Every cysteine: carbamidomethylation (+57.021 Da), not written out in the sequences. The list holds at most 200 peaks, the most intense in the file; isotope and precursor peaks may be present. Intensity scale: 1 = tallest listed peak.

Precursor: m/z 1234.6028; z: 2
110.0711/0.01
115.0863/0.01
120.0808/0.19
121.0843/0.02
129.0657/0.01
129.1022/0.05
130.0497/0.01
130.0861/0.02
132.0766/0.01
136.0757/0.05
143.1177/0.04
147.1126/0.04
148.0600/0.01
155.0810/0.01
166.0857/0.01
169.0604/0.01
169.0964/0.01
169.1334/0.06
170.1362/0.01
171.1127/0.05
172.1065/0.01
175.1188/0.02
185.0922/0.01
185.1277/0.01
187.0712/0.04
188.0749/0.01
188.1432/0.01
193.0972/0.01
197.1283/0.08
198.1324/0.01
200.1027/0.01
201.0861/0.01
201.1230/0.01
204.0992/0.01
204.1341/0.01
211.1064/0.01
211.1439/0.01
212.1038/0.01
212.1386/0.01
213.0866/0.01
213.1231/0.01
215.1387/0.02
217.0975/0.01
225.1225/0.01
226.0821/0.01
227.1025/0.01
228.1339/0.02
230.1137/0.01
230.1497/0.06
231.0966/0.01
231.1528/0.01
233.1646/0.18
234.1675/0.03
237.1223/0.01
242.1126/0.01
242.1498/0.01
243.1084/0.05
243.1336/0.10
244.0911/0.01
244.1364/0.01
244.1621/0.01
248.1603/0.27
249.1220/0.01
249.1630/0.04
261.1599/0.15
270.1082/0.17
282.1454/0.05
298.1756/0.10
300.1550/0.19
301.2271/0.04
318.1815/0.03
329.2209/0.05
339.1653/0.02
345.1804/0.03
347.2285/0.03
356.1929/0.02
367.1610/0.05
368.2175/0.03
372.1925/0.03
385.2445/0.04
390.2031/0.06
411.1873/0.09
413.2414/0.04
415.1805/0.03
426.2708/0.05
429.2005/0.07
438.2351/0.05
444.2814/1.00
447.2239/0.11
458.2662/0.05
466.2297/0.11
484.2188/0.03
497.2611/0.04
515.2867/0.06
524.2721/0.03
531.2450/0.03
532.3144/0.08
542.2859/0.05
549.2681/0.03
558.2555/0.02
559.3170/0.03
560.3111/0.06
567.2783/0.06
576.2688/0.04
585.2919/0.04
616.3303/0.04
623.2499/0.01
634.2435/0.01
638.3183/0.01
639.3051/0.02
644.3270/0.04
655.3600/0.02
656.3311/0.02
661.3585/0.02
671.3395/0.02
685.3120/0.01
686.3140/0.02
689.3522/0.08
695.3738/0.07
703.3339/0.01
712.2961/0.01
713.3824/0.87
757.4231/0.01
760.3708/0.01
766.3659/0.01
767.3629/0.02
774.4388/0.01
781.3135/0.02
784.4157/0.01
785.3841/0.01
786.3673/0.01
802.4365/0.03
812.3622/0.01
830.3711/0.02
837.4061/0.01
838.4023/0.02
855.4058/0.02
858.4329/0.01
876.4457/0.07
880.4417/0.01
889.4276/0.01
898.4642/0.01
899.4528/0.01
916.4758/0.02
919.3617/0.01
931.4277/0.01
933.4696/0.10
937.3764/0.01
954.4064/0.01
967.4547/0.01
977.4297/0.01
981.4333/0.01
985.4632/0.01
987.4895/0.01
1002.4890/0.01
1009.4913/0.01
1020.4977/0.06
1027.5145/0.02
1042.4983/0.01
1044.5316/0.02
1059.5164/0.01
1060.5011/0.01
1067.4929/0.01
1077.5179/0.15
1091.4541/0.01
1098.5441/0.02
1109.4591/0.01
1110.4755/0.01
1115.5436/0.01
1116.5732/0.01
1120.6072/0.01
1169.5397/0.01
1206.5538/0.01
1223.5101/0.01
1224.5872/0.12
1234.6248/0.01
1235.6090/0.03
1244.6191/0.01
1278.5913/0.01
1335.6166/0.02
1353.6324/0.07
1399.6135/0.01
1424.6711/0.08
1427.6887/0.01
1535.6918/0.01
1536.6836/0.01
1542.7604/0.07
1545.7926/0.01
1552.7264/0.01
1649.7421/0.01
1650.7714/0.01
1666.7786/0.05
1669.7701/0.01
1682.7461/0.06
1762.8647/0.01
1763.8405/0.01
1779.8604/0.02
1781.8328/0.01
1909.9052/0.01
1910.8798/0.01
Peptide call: FLEGLELNQAEFGSGYPGDPVTK
Estimated confidence: 99%
Other candidates: none in contention
Formula: C112H166N26O37 | Calculated monoisotopic mass: 2467.1907 Da | Precursor error: +0.1 ppm | Matched intensity: 79% | Backbone bonds with an ion: 21 of 22 | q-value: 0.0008
Explained peaks: 147.1126 = y1, 248.1603 = y2, 347.2285 = y3, 444.2814 = y4, 616.3303 = y6, 713.3824 = y7, 876.4457 = y8, 933.4696 = y9, 1020.4977 = y10, 1077.5179 = y11, 1224.5872 = y12, 1353.6324 = y13, 1424.6711 = y14, 1552.7264 = y15, 1666.7786 = y16, 1779.8604 = y17, 261.1599 = b2, 390.2031 = b3, 447.2239 = b4, 560.3111 = b5, 689.3522 = b6, 802.4365 = b7, 916.4758 = b8, 1044.5316 = b9, 1244.6191 = b11, 1909.9052 = b18, 129.1022 = y1-H2O, 130.0861 = y1-NH3, 230.1497 = y2-H2O, 329.2209 = y3-H2O, 426.2708 = y4-H2O, 542.2859 = y5-NH3, 695.3738 = y7-H2O, 858.4329 = y8-H2O, 1002.4890 = y10-H2O, 1059.5164 = y11-H2O, 1060.5011 = y11-NH3, 1335.6166 = y13-H2O, 1535.6918 = y15-NH3, 1649.7421 = y16-NH3, 372.1925 = b3-H2O, 671.3395 = b6-H2O, 784.4157 = b7-H2O, 898.4642 = b8-H2O, 899.4528 = b8-NH3, 1027.5145 = b9-NH3, 1098.5441 = b10-NH3, 233.1646 = a2, 532.3144 = a5, 661.3585 = a6, 774.4388 = a7, 143.1177 = internal GL-CO, 155.0810 = internal PG, 169.0604 = internal EG-H2O, 169.1334 = internal PV-CO, 171.1127 = internal GL, 172.1065 = internal QA-CO, 185.0922 = internal DP-CO, 187.0712 = internal EG, 197.1283 = internal PV, 200.1027 = internal QA, 201.0861 = internal AE, 201.1230 = internal VT, 213.0866 = internal DP, 215.1387 = internal LE-CO, 225.1225 = internal LE-H2O, 228.1339 = internal LN, 243.1084 = internal NQ, 243.1336 = internal LE, 270.1082 = internal PGD, 282.1454 = internal LEG-H2O, 298.1756 = internal PVT, 300.1550 = internal LEG, 356.1929 = internal LNQ, 367.1610 = internal PGDP, 413.2414 = internal LEGL, 429.2005 = internal EGLE, 466.2297 = internal PGDPV, 567.2783 = internal PGDPVT, 120.0808 = F immonium, 136.0757 = Y immonium, 121.0843 = F immonium isotope, 170.1362 = internal PV-CO isotope, 188.0749 = internal EG isotope, 198.1324 = internal PV isotope, 231.1528 = y2-H2O isotope, 234.1675 = a2 isotope, 244.1364 = internal LE isotope, 249.1630 = y2 isotope, 1536.6836 = y15-NH3 isotope

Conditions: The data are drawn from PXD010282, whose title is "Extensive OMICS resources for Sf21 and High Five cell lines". Species in the dataset: Spodoptera frugiperda and Trichoplusia ni. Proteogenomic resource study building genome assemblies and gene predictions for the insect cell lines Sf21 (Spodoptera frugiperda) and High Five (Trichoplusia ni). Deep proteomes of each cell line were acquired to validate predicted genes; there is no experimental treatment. Sample details: strain: Sf21; material: cells; extract: tryptic peptides, high pH reversed-phase prefractionated; method: MaxQuant Andromeda peak list, HCD FTMS. Digest: trypsin. Where isotope peaks gave a fragment's charge, it was converted to its singly charged m/z.